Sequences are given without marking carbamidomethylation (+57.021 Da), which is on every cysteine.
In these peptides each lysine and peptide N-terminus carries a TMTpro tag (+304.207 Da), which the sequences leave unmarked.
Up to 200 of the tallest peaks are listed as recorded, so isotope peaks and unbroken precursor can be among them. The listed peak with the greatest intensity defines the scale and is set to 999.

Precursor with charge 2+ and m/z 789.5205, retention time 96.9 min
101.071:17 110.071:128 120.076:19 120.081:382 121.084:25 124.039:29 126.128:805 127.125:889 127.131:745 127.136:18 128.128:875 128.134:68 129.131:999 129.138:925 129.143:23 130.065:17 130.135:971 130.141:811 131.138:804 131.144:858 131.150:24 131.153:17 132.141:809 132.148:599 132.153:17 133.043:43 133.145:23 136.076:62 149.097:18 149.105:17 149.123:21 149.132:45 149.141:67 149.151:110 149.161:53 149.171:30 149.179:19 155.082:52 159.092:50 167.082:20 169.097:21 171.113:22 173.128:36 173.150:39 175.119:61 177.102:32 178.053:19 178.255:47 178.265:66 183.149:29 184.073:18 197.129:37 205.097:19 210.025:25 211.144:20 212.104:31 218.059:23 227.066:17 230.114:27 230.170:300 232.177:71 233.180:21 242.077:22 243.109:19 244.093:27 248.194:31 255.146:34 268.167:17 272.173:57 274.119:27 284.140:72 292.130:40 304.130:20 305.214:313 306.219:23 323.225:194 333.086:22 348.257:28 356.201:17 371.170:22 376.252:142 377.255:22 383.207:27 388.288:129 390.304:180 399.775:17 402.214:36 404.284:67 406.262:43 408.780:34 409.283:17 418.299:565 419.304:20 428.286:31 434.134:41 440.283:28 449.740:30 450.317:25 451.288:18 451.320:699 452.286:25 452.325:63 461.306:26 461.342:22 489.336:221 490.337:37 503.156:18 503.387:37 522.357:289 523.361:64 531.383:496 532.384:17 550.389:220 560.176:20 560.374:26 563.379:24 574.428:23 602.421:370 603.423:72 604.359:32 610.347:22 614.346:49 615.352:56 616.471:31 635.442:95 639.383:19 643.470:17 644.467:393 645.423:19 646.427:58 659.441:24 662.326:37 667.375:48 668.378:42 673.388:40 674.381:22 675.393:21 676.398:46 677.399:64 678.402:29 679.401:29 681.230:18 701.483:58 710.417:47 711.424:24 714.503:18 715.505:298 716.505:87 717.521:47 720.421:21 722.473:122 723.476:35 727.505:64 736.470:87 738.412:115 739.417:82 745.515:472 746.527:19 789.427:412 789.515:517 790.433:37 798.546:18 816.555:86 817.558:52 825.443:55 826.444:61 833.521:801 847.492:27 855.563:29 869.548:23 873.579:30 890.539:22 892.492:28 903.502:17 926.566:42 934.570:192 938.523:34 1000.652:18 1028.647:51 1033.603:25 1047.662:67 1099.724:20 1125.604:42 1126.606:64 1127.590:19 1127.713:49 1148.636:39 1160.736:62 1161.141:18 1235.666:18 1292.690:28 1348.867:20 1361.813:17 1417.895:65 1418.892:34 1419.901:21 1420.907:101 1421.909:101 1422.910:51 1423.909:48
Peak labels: 126.128 [reporter ion], 127.125 [reporter ion], 127.131 [reporter ion], 127.136 [reporter ion], 128.128 [reporter ion], 128.134 [reporter ion], 129.131 [reporter ion], 129.138 [reporter ion], 129.143 [reporter ion], 130.135 [reporter ion], 130.141 [reporter ion], 131.138 [reporter ion], 131.144 [reporter ion], 131.150 [reporter ion], 132.141 [reporter ion], 132.148 [reporter ion], 132.153 [reporter ion], 133.145 [reporter ion], 159.092 [imm W], 284.140 [internal-PW], 305.214 [tag ion], 306.219 [tag ion M+1], 383.207 [internal-PWV], 390.304 [a1], 418.299 [b1], 419.304 [b1 M+1], 451.320 [y1], 452.325 [y1 M+1], 503.387 [a2], 531.383 [b2], 532.384 [b2 M+1], 550.389 [y2], 616.471 [a3], 644.467 [b3], 717.521 [a4], 727.505 [b4-H2O], 736.470 [y3], 745.515 [b4], 789.515 [precursor++], 833.521 [y4], 934.570 [y5], 1000.652 [a6], 1028.647 [b6], 1047.662 [y6], 1099.724 [a7], 1127.713 [b7], 1160.736 [y7]
Suggested sequence: LLLTPWVK, firm, 99%
Mods: only the fixed ones | Molecular formula: C65[13C]14H130N12[15N]4O16 | Calculated mass: 1577.0202 Da | Mass error: +4.0 ppm | Intensity explained: 66% | Cleavages seen: 7 of 7 | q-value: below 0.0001 | Protein match: Eukaryotic translation initiation factor 3 subunit A (Eif3a, P23116) | Position in protein: 144-151 | Organism: Mus musculus | Order not shown by the fragments: none

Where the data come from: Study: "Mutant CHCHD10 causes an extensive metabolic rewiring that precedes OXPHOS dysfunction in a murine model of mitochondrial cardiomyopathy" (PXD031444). The analysed material came from Mus musculus. Sample details: material: heart. The protein sample was treated with trypsin for digestion. Data were collected with HCD fragmentation on Orbitrap Fusion Lumos.